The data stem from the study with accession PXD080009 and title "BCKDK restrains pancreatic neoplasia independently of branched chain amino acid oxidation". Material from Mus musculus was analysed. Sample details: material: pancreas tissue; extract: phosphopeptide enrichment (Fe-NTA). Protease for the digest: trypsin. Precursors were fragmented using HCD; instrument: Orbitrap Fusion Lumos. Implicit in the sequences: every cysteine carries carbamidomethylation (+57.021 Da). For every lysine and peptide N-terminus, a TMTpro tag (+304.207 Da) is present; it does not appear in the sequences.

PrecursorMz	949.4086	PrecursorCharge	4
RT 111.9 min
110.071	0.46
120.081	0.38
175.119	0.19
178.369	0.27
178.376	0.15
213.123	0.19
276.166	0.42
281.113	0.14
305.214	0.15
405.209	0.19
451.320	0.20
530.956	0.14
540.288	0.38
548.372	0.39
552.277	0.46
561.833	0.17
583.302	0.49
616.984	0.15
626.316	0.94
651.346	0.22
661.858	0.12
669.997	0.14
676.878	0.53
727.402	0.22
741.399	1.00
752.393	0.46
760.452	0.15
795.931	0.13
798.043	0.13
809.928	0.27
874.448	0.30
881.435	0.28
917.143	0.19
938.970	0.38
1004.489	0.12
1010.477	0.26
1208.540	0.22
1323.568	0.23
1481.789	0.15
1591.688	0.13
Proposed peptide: RYGLLTNTEEHEEMAS[Phospho]QDS[Phospho]EEETVFETR - 99%
Molecular formula: C146[13C]7H239N39[15N]2O65P2S
Monoisotopic mass: 3793.6028 Da
Intensity explained: 76%
Bonds covered: 15 of 27
Observed mass: 3793.605 Da
Stretches of unproven order: R1-N7, T8-E9, A15-E20
Annotated peaks:
110.071 → immonium H
120.081 → immonium F
175.119 → y1
276.166 → y2
305.214 → whole tag
405.209 → y3
540.288 → b11^3
552.277 → y4
561.833 → b7^2
583.302 → b12^3
626.316 → b13^3
651.346 → y5
669.997 → b14^3
676.878 → b9^2
741.399 → b10^2
752.393 → y6
809.928 → b11^2
874.448 → b12^2
881.435 → y7
938.970 → b13^2
1004.489 → b14^2
1010.477 → y8
1208.540 → y10-H3PO4
1323.568 → y11-H3PO4
1481.789 → b10